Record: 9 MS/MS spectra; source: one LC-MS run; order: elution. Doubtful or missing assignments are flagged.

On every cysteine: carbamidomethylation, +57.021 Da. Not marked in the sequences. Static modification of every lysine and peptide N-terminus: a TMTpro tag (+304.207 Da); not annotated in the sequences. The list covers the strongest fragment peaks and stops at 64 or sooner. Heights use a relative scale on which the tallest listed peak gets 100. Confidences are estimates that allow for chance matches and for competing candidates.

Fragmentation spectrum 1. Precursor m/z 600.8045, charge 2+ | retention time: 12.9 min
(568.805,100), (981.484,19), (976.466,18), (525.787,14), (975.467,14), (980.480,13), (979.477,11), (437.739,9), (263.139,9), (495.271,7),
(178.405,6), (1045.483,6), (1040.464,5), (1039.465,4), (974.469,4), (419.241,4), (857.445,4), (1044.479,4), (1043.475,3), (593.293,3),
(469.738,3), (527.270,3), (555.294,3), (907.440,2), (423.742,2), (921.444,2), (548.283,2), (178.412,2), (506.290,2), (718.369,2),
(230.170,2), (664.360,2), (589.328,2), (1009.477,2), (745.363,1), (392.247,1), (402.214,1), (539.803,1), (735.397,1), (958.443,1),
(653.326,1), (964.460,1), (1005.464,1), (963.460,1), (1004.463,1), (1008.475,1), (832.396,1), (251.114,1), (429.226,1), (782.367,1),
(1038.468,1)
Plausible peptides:
#1 SGGM[Oxidation]ERPF	0.80
Measured neutral mass: 1199.594 Da
Peak annotations:
568.805 → precursor-CH4SO++
263.139 → y2+
419.241 → y3+
469.738 → b6++
921.444 → b6-NH3+
548.283 → y4+
506.290 → b3+
718.369 → b5-CH4SO+
589.328 → b4-CH4SO+
745.363 → y7-CH4SO+
392.247 → b1+
402.214 → y3-NH3+
653.326 → b4+
782.367 → b5+

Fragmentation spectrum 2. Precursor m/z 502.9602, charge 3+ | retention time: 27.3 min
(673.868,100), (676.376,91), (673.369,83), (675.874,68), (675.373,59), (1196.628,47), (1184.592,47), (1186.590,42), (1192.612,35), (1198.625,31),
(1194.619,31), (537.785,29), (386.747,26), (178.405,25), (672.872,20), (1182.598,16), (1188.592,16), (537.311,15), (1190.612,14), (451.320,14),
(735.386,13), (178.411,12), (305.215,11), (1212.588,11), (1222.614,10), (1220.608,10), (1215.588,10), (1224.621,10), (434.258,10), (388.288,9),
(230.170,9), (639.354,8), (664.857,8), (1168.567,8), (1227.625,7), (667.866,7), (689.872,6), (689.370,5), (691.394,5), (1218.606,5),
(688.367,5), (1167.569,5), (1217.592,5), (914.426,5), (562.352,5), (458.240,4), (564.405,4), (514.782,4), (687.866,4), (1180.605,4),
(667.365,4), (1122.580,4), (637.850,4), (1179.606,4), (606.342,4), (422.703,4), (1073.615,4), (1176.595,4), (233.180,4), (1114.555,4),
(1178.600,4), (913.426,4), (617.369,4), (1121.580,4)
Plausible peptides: no reliable match
Measured neutral mass: 1505.859 Da

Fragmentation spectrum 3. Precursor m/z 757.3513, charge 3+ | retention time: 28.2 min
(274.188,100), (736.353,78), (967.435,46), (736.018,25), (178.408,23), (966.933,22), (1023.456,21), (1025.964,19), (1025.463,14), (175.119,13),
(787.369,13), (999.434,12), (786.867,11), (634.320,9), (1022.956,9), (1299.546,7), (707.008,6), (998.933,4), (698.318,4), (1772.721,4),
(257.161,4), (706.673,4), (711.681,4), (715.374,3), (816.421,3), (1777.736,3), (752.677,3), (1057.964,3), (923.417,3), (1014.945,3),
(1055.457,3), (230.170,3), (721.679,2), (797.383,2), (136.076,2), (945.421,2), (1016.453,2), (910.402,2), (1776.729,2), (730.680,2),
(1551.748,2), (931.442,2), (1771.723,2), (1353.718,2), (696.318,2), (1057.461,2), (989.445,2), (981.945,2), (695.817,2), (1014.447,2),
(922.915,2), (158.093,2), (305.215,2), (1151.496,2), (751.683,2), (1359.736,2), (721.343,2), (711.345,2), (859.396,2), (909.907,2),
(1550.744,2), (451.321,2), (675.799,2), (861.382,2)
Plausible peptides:
#1 M[Oxidation]MDYLQGSGETPQTDVR and a sodium ion in place of a proton (+21.982 Da), position not fixed by the fragments	0.70
#2 MM[Oxidation]DYLQGSGETPQTDVR plus a sodium ion in place of a proton (+21.982 Da), site not determined	0.20
Localization is not certain.
Protein match: Neutral alpha-glucosidase AB (GANAB, Q14697)
Organism: Homo sapiens
Measured neutral mass: 2269.032 Da
Peak annotations (first sequence):
274.188 → y2+
736.018 → precursor-CH4SO+++
175.119 → y1+
787.369 → y14++ 13C
786.867 → y14++
634.320 → b3-CH4SO+
698.318 → b3+
257.161 → y2-NH3+
715.374 → y6+
816.421 → y7+
797.383 → b4-CH4SO+
136.076 → imm Y
910.402 → y16++ 13C
158.093 → y1-NH3+
305.215 → intact tag
1151.496 → y11-NH3+
751.683 → precursor-NH3+++
909.907 → y16++
861.382 → b4+

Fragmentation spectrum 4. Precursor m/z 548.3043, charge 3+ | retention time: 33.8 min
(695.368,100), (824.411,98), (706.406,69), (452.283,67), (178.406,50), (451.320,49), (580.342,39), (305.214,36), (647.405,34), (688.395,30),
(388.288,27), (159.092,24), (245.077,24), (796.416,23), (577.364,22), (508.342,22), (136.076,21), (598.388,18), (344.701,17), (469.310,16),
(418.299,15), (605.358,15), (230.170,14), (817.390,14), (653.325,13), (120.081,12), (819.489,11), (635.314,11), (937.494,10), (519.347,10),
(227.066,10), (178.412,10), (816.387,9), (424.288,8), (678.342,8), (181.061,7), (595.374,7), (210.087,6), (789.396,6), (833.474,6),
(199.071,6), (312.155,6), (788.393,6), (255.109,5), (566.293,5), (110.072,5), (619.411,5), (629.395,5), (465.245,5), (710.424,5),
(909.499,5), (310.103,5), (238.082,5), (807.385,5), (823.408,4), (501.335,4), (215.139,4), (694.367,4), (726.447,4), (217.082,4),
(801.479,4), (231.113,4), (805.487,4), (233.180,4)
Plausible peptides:
#1 FQDELE[Dehydrated]SGK	0.50
#2 FQDELES[Dehydrated]GK	0.40
Localization is not certain.
Protein match: U2 snRNP-associated SURP motif-containing protein (U2SURP, O15042)
Organism: Homo sapiens
Measured neutral mass: 1641.891 Da
Peak annotations (first sequence):
695.368 → b3+
824.411 → b4+
706.406 → y4+
452.283 → b1+
451.320 → y1+
580.342 → b2+
305.214 → intact tag
688.395 → y4-H2O+
245.077 → internal-DE
796.416 → a4+
577.364 → y3-H2O+
508.342 → y2+
344.701 → y4-H2O++
120.081 → imm F
819.489 → y5+
937.494 → b5+
227.066 → internal-DE-H2O
424.288 → a1+
678.342 → b3-NH3+
181.061 → internal-E[Dehydrated]S-H2O
595.374 → y3+
199.071 → internal-E[Dehydrated]S
312.155 → internal-LE[Dehydrated]S
909.499 → a5+
807.385 → b4-NH3+
217.082 → internal-DE-CO
801.479 → y5-H2O+

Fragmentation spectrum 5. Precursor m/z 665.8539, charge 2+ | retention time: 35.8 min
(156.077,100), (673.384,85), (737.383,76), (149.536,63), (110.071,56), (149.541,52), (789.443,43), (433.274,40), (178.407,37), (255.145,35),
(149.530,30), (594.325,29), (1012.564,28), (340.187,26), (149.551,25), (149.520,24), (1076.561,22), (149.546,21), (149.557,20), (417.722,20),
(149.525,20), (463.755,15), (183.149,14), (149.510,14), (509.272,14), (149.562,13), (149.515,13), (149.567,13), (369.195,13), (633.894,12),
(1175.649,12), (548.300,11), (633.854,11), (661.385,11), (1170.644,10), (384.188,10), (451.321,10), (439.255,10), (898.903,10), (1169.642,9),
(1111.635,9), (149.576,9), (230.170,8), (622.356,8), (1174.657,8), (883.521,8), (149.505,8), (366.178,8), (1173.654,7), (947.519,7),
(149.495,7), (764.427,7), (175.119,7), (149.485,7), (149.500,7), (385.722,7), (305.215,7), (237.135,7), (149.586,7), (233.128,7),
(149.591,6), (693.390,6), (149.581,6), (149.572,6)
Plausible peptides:
#1 GM[Oxidation]LDPLEVH	0.99
Mods: oxidation on M2
Molecular formula: C52[13C]7H96N12[15N]2O18S
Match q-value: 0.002
Protein match: Pre-mRNA-processing-splicing factor 8 (PRPF8, Q6P2Q9)
Organism: Homo sapiens
Measured neutral mass: 1329.693 Da
Peak annotations:
156.077 → y1+
673.384 → b4-CH4SO+
737.383 → b4+
110.071 → imm H
255.145 → y2+
594.325 → y5+
1012.564 → b7-CH4SO+
340.187 → internal-PLE
1076.561 → b7+
509.272 → b2+
633.854 → precursor-CH4SO++
384.188 → y3+
439.255 → internal-LDPL
1111.635 → b8-CH4SO+
622.356 → b3+
883.521 → b6-CH4SO+
366.178 → y3-H2O+
947.519 → b6+
305.215 → intact tag
237.135 → y2-H2O+

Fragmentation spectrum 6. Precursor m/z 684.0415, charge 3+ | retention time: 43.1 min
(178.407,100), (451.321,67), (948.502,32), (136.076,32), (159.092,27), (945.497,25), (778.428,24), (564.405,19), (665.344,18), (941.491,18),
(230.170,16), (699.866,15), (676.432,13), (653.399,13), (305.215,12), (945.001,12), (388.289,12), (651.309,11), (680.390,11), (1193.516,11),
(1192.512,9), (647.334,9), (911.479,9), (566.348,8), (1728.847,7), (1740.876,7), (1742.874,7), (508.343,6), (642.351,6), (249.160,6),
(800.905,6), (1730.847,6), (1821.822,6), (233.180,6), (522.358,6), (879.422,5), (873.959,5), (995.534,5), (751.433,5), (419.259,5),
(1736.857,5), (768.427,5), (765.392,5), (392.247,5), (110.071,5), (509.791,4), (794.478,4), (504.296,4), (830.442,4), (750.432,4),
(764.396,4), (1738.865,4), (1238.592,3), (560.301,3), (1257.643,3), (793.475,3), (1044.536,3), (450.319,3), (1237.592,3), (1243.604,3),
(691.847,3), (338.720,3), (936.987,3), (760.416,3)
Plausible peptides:
#1 GESSIYISDLNDK at M+1	0.99
Mods: only the fixed ones
Molecular formula: C77[13C]14H147N17[15N]4O31
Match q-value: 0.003
Protein match: Paternally-expressed gene 3 protein (PEG3, Q9GZU2)
Organism: Homo sapiens
Measured neutral mass: 2049.103 Da (M+1 peak)
Peak annotations:
451.321 → y1+
136.076 → imm Y
778.428 → b5+
665.344 → b4+
941.491 → b6+
305.215 → intact tag
680.390 → y3+
647.334 → b4-H2O+
566.348 → y2+
995.534 → y6+
751.433 → a5+ 13C
794.478 → y4+ 13C
750.432 → a5+
560.301 → b3-H2O+
793.475 → y4+
760.416 → b5-H2O+

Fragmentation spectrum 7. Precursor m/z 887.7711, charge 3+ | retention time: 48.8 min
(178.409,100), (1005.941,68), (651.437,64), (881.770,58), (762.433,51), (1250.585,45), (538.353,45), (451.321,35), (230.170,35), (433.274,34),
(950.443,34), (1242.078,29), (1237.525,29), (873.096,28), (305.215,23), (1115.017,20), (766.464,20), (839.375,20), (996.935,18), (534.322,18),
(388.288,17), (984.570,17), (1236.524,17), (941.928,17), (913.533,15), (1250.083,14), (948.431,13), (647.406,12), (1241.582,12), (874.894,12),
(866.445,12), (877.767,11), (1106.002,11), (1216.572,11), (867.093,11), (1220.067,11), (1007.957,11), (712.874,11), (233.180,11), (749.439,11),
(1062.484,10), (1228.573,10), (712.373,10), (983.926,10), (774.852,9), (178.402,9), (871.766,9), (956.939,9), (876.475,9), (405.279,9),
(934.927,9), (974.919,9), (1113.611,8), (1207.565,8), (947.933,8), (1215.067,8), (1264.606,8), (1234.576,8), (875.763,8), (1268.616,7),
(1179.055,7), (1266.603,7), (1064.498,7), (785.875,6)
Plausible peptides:
#1 QTIDNSQGAYQEAFDISK and a calcium ion in place of two protons (+37.947 Da), position not fixed by the fragments	0.90
Protein match: 14-3-3 protein theta (YWHAQ, P27348)
Organism: Homo sapiens
Measured neutral mass: 2660.291 Da
Peak annotations:
651.437 → y3+
881.770 → precursor-H2O+++
762.433 → b4+
538.353 → y2+
451.321 → y1+
433.274 → b1+
950.443 → y14++
305.215 → intact tag
1115.017 → y17++
766.464 → y4+
534.322 → b2+
984.570 → y6+
941.928 → y14-NH3++
913.533 → y5+
647.406 → b3+
1007.957 → y15++
749.439 → y4-NH3+
876.475 → b5+
405.279 → a1+
1064.498 → y16++
785.875 → y11++

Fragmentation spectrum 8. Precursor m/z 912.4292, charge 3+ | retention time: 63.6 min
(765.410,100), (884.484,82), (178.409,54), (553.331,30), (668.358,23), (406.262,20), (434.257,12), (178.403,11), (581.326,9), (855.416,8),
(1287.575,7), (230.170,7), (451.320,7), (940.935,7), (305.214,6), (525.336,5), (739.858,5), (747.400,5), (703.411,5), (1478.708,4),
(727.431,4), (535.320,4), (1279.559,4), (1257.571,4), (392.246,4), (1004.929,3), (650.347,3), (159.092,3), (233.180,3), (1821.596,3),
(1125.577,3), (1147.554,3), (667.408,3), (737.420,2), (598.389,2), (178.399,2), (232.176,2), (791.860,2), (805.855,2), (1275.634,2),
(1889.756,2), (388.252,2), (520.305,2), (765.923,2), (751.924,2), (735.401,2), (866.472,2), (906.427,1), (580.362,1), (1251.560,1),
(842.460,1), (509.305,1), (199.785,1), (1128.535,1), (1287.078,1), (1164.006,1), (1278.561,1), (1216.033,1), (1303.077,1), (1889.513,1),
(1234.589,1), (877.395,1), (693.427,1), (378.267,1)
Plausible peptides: not identified
Measured neutral mass: 2734.266 Da

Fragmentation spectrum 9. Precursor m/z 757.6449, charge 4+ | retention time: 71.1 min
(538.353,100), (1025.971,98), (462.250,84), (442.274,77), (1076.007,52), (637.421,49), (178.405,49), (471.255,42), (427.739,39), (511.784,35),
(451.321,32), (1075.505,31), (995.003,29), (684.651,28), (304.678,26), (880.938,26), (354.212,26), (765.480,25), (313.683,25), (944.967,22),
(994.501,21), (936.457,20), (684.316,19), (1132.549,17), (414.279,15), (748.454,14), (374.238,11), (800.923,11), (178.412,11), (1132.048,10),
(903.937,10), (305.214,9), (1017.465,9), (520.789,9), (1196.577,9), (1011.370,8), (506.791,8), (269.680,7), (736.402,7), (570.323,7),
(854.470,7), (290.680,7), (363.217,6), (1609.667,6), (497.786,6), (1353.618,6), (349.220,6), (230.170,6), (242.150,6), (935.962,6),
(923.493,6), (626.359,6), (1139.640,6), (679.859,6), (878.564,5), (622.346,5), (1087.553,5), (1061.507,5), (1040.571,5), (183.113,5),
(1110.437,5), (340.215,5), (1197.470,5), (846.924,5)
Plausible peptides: unidentified
Measured neutral mass: 3026.550 Da

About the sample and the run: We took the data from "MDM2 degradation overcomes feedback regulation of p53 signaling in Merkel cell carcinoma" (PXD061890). Sampled organism(s): Homo sapiens. The study tests whether degrading MDM2 (KTX-049, KT-253) activates p53 more potently than inhibiting it (DS-3032) in Merkel cell carcinoma. In this dataset, virus-positive MCC cell lines MKL-1 and WaGa were treated in triplicate with DMSO, KTX-049 or DS-3032 for 1 or 24 h. Their proteomes were profiled by TMT multiplexing, with each run being one fraction of a cell-line plex. The sample was digested using trypsin. Instrument and fragmentation method: Orbitrap Fusion Lumos, HCD.